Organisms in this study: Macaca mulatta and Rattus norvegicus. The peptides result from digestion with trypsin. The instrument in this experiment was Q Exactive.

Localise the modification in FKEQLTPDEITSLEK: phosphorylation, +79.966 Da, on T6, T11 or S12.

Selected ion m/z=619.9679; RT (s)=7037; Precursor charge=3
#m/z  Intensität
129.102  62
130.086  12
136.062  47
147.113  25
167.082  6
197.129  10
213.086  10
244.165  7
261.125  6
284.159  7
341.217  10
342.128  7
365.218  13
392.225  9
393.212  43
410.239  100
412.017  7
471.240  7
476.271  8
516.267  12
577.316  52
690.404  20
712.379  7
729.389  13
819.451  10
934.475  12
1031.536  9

There is a fit between y5 at 577.316, y6 at 690.404 and y8 at 934.475 and T6, and none between y5 at 577.316, y6 at 690.404 and y8 at 934.475 and T11. T6, not S12, is consistent with y5 at 577.316, y6 at 690.404 and y8 at 934.475. Assigned site T6: FKEQLT(ph)PDEITSLEK.

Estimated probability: 99%
Assignments: y1-H2O at 129.10, y1-NH3 at 130.09, y1 at 147.11, internal-PDE at 342.13, b8-H3PO4++ at 471.24, y4 at 476.27, y9++ at 516.27, y5 at 577.32, y6 at 690.40, b6-H3PO4 at 729.39, y7 at 819.45, y8 at 934.48, y9 at 1031.54